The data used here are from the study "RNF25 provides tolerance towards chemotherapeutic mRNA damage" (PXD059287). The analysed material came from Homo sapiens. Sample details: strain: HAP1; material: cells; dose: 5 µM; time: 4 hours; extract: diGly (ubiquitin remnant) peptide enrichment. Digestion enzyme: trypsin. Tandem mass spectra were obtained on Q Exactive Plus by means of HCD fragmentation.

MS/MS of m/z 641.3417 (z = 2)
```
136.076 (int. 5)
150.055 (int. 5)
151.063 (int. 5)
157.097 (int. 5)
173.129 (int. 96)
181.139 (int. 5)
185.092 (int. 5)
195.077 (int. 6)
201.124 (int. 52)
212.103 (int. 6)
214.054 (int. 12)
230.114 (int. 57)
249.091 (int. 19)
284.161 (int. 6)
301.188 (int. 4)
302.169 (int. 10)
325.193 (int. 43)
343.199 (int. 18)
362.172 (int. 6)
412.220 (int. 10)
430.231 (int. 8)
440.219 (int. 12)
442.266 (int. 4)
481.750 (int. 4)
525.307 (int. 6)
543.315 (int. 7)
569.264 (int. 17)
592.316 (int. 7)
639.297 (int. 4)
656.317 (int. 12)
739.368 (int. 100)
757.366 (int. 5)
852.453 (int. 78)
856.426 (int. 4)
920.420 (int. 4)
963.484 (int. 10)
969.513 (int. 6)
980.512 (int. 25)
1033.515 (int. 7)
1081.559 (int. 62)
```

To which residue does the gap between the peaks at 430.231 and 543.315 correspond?
Measured gap 113.084 versus residue mass 113.084: a match to leucine or isoleucine (L/I).

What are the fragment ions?
y1	181.139
y3	325.193
y4	440.219
y5	569.264
y7	739.368
y8	852.453
y9	980.512
y10	1081.559
b2	201.124
b3	302.169
b4	430.231
b5	543.315
y9-17	963.484
y9-18^2	481.750
b3-18	284.161
b4-18	412.220
b5-18	525.307
a2	173.129
internal TQ-18	212.103
internal TQ	230.114
internal TQL	343.199
internal VTQL	442.266

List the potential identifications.
TVTQLVAEDGSR(+6)
Est. probability: 0.99
Competing matches: -

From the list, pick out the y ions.
y1, y3, y4, y5, y7, y8, y9 and y10.

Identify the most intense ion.
m/z 739.368 represents y7, namely the last 7 residues (VAEDGSR), charge 1+.